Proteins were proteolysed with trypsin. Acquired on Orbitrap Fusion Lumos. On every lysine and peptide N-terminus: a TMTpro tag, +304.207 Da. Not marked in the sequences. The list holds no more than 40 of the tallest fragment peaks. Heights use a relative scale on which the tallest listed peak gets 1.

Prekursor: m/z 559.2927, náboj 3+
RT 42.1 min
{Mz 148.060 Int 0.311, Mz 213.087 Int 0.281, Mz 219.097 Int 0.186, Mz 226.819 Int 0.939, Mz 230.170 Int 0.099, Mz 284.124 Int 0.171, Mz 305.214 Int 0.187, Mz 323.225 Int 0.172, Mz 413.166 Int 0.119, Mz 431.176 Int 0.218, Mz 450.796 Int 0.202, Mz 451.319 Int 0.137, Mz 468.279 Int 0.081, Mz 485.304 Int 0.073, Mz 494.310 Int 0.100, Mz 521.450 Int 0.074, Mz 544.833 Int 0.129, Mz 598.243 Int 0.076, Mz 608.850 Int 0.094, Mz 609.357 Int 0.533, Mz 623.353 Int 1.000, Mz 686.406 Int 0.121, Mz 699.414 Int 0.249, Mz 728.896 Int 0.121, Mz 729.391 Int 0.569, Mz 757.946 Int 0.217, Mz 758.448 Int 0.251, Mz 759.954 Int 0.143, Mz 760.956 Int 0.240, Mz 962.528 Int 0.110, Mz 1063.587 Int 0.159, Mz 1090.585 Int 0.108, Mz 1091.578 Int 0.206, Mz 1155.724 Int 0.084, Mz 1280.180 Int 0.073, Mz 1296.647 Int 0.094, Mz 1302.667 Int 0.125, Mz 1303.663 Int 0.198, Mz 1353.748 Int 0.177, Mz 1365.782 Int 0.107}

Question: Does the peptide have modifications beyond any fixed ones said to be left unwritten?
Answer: No modification to report.

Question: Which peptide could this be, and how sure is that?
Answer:
1. YKSEEPDAE, probability 99%

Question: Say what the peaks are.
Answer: 148.060 (y1+); 219.097 (y2+); 284.124 (int PDA); 305.214 (cleaved tag); 413.166 (y4-H2O+); 431.176 (y4+); 450.796 (b2++); 468.279 (b1+); 485.304 (b3-H2O++); 494.310 (b3++); 623.353 (b5++); 729.391 (b7++)

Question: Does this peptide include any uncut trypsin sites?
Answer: Cleavage did not occur after K2; the total is 1.

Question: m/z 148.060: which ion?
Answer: Peak m/z 148.060 -> y1+: the last residue (E), charge 1+.

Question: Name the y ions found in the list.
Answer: y1, y2 and y4.